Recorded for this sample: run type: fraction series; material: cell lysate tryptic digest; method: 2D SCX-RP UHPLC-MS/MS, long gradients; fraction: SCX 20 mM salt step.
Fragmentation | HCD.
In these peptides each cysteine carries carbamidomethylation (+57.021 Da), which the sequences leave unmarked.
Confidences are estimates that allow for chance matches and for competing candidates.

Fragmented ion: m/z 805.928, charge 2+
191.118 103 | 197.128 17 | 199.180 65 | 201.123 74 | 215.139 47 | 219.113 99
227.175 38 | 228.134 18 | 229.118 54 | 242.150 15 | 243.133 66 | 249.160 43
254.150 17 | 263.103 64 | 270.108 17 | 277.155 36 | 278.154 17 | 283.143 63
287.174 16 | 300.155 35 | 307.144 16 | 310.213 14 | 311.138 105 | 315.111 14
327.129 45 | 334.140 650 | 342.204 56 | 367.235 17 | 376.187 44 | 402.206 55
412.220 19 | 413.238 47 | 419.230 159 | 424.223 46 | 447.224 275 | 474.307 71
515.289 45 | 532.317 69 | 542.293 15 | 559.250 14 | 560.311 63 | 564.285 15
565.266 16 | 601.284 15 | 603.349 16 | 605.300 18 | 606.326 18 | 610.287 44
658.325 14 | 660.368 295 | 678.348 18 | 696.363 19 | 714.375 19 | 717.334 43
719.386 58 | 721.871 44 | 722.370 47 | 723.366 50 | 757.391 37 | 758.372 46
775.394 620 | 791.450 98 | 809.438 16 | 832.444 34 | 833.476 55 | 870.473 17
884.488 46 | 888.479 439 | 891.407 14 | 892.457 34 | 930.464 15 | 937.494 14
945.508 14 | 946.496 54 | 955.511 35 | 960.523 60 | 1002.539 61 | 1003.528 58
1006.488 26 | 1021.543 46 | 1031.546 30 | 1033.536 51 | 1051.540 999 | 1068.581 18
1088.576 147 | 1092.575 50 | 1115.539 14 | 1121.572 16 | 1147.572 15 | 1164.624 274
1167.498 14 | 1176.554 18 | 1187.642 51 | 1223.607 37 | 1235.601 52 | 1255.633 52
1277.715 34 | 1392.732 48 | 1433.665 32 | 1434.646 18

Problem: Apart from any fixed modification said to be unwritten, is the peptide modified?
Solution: Affirmative: deamidation on N8.

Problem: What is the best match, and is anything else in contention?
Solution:
#1 AFDLIYLN(deam)GESLVR [99%]

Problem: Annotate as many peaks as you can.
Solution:
- y4, 474.307
- y5, 603.349
- y6, 660.368
- y7, 775.394
- y8, 888.479
- y9, 1051.540
- y10, 1164.624
- y11, 1277.715
- y12, 1392.732
- b2, 219.113
- b3, 334.140
- b4, 447.224
- b5, 560.311
- b6, 723.366
- y7-H2O, 757.391
- y7-NH3, 758.372
- y8-H2O, 870.473
- y9-H2O, 1033.536
- b5-H2O, 542.293
- a2, 191.118
- a4, 419.230
- internal LI-CO, 199.180
- internal SL, 201.123
- internal LI, 227.175
- internal DL, 229.118
- internal IY-CO, 249.160
- internal FD, 263.103
- internal IY, 277.155
- internal DLI, 342.204
- internal FDL, 376.187

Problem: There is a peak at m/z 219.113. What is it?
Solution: Peak m/z 219.113 -> b2: the first 2 residues (AF), charge 1+.

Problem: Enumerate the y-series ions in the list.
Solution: y4, y5, y6, y7, y8, y9, y10, y11 and y12.

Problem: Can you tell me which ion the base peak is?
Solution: The peak at m/z 1051.540 comes from y9, that is, the last 9 residues (YLNGESLVR), charge 1+.